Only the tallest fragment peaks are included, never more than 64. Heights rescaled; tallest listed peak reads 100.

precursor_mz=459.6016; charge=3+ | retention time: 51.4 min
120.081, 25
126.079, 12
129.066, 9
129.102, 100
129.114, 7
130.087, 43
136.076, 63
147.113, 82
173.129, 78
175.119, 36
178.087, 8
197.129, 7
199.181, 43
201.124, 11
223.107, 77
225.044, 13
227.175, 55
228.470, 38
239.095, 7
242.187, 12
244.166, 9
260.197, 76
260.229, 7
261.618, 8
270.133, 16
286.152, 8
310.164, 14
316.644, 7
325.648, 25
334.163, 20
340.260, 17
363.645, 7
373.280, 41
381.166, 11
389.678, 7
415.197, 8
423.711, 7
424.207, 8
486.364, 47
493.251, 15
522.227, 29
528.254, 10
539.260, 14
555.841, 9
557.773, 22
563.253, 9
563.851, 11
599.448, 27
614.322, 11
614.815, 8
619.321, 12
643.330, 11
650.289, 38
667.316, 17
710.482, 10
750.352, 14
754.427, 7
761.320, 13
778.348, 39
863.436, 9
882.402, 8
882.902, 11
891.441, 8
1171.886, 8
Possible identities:
* SYRDQQLLLLK, 0.99
Modifications: none
Formula: C62H105N17O18
Monoisotopic mass: 1375.7823 Da
Intensity explained: 64%
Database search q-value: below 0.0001
Source protein: Acyl-CoA:lysophosphatidylglycerol acyltransferase 1 (LPGAT1, Q92604)
Organism: Homo sapiens
Stretches of unproven order: S1-Y2, R3-D4
Assigned peaks: 129.10: y1-H2O, 147.11: y1, 223.11: a2, 260.20: y2, 136.08: imm. Y, 227.18: LL internal, 486.36: y4, 199.18: LL-CO internal, 130.09: y1-NH3, 373.28: y3, 778.35: b6, 650.29: b5, 522.23: b4, 599.45: y5, 325.65: b5++, 340.26: LLL internal, 750.35: a6, 761.32: b6-NH3, 242.19: y2-H2O, 563.85: y9++, 381.17: b6-NH3++, 528.25: RDQQ internal, 710.48: y6-NH3, 563.25: YRDQ internal, 261.62: b4++, 129.11: imm. R, 389.68: b6++, 316.64: b5-H2O++

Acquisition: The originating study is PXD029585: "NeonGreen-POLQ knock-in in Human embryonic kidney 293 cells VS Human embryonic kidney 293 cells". In terms of species, the sample is from Homo sapiens. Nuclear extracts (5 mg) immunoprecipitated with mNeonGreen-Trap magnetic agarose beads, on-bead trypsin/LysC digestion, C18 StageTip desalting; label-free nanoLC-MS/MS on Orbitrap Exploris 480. Conditions of this sample: strain: HEK-293T; material: nuclear extract; extract: mNeonGreen-Trap immunoprecipitation. Enzyme used for proteolysis: trypsin. Instrument = Orbitrap Exploris 480; fragmentation = HCD.